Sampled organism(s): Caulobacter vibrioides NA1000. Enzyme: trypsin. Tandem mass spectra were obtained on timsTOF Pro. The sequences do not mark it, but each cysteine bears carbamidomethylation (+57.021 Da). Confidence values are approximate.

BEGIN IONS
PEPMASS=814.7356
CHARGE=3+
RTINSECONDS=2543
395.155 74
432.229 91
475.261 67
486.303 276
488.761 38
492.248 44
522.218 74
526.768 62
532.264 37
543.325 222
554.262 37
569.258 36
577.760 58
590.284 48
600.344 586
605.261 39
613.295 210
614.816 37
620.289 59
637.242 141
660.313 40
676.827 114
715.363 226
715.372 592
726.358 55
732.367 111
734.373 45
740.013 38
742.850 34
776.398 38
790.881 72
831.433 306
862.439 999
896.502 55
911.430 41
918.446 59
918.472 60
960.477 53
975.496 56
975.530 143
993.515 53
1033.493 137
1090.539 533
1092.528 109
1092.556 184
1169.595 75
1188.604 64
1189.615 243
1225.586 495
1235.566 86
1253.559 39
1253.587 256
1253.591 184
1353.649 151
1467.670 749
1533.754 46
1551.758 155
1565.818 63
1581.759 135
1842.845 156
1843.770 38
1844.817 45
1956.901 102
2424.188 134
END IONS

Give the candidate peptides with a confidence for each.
{"LREEGFVSDGYVDIFDGGPTLR": "secure"}

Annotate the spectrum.
y8 862.439 | b13 1467.670 | y7 715.372 | y6 600.344 | y10 1090.539 | a11 1225.586 | b7 831.433 | y4 486.303 | b11 1253.587 | y11 1189.615 | y5 543.325 | b16 1842.845 | y9 975.530 | b9 1033.493 | b12^2+ 676.827 | b6 732.367 | b18 1956.901 | b11-H2O 1235.566 | b14^2+ 790.881 | b8 918.472

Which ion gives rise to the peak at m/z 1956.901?
The m/z 1956.901 peak is b18, meaning the first 18 residues (LREEGFVSDGYVDIFDGG), charge 1+.